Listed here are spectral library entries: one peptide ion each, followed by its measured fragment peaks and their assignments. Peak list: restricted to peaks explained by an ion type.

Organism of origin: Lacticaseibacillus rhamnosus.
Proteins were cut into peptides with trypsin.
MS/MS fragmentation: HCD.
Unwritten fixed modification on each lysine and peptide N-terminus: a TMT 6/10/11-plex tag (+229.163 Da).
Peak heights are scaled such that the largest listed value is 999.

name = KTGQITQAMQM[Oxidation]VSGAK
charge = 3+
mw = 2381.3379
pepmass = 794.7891
m/z (Th)   Abund      Ion
================================
230.170    59         cleaved tag
376.276    177        y1
447.315    74         y2
474.260    57         y7-H2O++
483.266    56         y7++
487.303    86         y3-NH3
493.821    90         b5++
504.334    343        y3
544.347    250        b6++
591.366    874        y4
599.367    70         b7-H2O++
608.377    637        b7++
643.895    774        b8++
690.435    346        y5
709.417    273        b9++
773.452    999        b10++
789.116    82         p-NH3+++
837.473    185        y6
838.465    61         b11-NH3++
846.960    262        b11++
873.553    94         b4
896.502    59         b12++
901.533    125        y7-CH4SO
965.540    83         y7
986.644    63         b5
1087.696   57         b6
1215.745   107        b7
1286.779   131        b8
1417.826   80         b9
END
Chance of being right: 0.99

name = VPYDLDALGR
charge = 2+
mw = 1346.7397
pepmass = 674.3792
m/z (Th)   Abund      Ion
================================
112.087    33         R-NH3 immonium
158.092    74         y1-NH3
175.119    169        y1
215.114    58         y2-NH3
229.118    20         internal DL
230.170    804        cleaved tag
232.140    39         y2
301.244    577        a1
328.197    24         y3-NH3
329.239    731        b1
345.225    20         y3
376.150    47         internal PYD
416.262    476        y4
510.261    19         y9++
531.287    29         y5
589.354    37         b3
604.260    55         internal PYDLD
644.373    275        y6
665.370    42         p-H2O++
704.382    193        b4
759.397    57         y7
922.462    55         y8
932.494    183        b6
1002.490   33         y9-NH3
1003.529   89         b7
1019.516   999        y9
1116.613   21         b8
END
Chance of being right: 0.99

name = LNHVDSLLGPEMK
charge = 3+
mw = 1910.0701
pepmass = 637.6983
m/z (Th)   Abund      Ion
================================
155.081    179        internal GP
227.102    125        internal PE
230.169    427        cleaved tag
297.682    325        b3++
347.216    164        b4++
367.210    335        y4++
376.275    477        y1
395.722    122        y5++
404.730    728        b5++
439.240    832        b6-H2O++
448.245    625        b6++
457.299    228        b2
495.784    385        b7-H2O++
504.791    170        b7++
507.316    409        y2
594.357    350        b3
618.348    110        y3-H2O
733.412    367        y4
790.433    999        y5
808.461    144        b5
877.475    128        b6-H2O
903.519    212        y6
END
Chance of being right: 0.99

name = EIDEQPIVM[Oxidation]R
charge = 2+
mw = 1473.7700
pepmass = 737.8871
m/z (Th)   Abund      Ion
================================
175.119    40         y1
230.170    61         cleaved tag
258.156    10         y2-CH4SO
331.219    15         a1
359.213    47         b1
472.298    13         b2
567.362    18         y5-CH4SO
587.323    74         b3
688.372    11         a4
695.421    23         y6-CH4SO
705.893    999        p-CH4SO++
716.365    38         b4
816.427    12         a5
824.462    51         y7-CH4SO
844.423    85         b5
939.488    20         y8-CH4SO
1026.567   12         a7
1052.575   26         y9-CH4SO
1054.561   26         b7
END
Chance of being right: 0.90

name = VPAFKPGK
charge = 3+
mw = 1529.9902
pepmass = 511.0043
m/z (Th)   Abund      Ion
================================
141.102    13         internal PA-CO
169.097    22         internal PA
230.170    510        cleaved tag
301.244    286        a1
329.239    471        b1
376.275    32         y1
433.297    17         y2
444.307    36         y4++
497.328    13         b3
501.331    159        b5++
505.334    14         internal FK
517.842    60         y5++
530.350    311        y3
553.359    45         y6++
601.887    999        y7++
673.425    94         internal PAFK
END
Chance of being right: 0.99